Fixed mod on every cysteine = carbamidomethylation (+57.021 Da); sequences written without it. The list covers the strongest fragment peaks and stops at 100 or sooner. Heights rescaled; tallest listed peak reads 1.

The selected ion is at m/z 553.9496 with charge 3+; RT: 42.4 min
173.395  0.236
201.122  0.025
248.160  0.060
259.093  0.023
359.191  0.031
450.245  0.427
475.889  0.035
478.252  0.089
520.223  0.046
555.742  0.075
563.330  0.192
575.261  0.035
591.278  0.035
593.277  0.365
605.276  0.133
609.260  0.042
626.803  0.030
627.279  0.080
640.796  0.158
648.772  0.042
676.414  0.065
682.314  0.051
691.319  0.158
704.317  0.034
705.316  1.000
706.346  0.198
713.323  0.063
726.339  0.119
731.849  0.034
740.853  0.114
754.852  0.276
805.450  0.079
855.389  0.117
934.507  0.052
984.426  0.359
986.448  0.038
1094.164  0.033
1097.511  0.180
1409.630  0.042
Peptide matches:
- [Gln->pyro-Glu]-QREETVEELLGFAR (prob. 90%)
Modified residues: cyclisation to pyroglutamate on the N-terminus; Calculated monoisotopic mass: 1658.8264 Da; Error: +0.3 ppm; Explained intensity: 33%; Cleavages seen: 6 of 13; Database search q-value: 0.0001; Protein: Anthranilate phosphoribosyltransferase (trpD, A0A0D8FU01); Protein positions: 85-98
Ion assignments: y4+ = 450.245, y5+ = 563.330, b5-H2O+ = 609.260, b5+ = 627.279, y6+ = 676.414, b6+ = 726.339, y7+ = 805.450, b7+ = 855.389, y8+ = 934.507, b8+ = 984.426, b9+ = 1097.511

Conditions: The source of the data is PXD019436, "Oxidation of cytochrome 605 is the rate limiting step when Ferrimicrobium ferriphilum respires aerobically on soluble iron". The sample was taken from Ferrimicrobium acidiphilum DSM 19497. Experimental condition: run type: fraction series; strain: DSM 19497; material: cells; fraction: basic reverse phase fraction 09. Protein cleavage by trypsin. The spectra come from Orbitrap Fusion, and fragmentation was by HCD.